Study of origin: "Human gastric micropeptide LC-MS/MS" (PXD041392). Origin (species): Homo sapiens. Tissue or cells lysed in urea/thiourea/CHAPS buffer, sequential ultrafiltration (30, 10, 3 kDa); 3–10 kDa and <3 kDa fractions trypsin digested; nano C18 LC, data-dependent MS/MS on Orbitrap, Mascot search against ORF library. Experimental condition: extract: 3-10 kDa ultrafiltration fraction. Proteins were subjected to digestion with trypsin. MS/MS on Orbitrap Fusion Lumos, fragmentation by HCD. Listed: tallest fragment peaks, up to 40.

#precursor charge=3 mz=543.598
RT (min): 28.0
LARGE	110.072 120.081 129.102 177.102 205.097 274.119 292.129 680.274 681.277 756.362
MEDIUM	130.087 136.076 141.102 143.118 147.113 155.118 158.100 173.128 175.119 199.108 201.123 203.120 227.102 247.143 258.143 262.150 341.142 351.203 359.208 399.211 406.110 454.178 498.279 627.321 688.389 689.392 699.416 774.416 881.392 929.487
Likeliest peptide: (+26.02)-TFHFNTVEEVHSR (confidence 0.45)
Fragment assignments: {"120.081": "immonium F", "756.362": "y6", "110.072": "immonium H", "175.119": "y1", "399.211": "y3", "627.321": "y5", "498.279": "y4", "262.150": "y2", "247.143": "a2"}